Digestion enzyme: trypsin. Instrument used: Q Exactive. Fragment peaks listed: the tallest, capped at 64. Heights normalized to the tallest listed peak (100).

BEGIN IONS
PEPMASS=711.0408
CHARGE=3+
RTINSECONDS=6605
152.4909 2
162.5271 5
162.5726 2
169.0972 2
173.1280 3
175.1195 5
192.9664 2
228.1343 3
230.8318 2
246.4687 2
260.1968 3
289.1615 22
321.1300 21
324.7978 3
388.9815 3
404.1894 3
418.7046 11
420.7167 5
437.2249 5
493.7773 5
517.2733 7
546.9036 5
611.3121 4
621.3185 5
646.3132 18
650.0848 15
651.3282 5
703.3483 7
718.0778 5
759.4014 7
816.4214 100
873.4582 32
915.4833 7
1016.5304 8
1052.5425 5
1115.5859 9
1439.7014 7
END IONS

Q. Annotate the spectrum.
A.
y1+	175.1195
y2+	289.1615
y3+	404.1894
y4+	517.2733
y5+	646.3132
y6+	759.4014
y8+	915.4833
y9+	1016.5304
b6+	703.3483
b7+	816.4214
b8+	873.4582
b8++	437.2249
b9++	493.7773
b10+	1115.5859
y11-NH3++	621.3185
int NL	228.1343

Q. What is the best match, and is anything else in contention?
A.
  RPFTSNLGLETVGIELDNR - 99%

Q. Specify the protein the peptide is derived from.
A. Dihydrolipoyl dehydrogenase (LOC113066987, A0A6P6MEK4, Carassius auratus), residues 314 to 332; number of other genes with the same peptide: 1.

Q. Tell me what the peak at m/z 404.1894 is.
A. The ion observed at m/z 404.1894 is y3+. It represents the last 3 residues (DNR), charge 1+.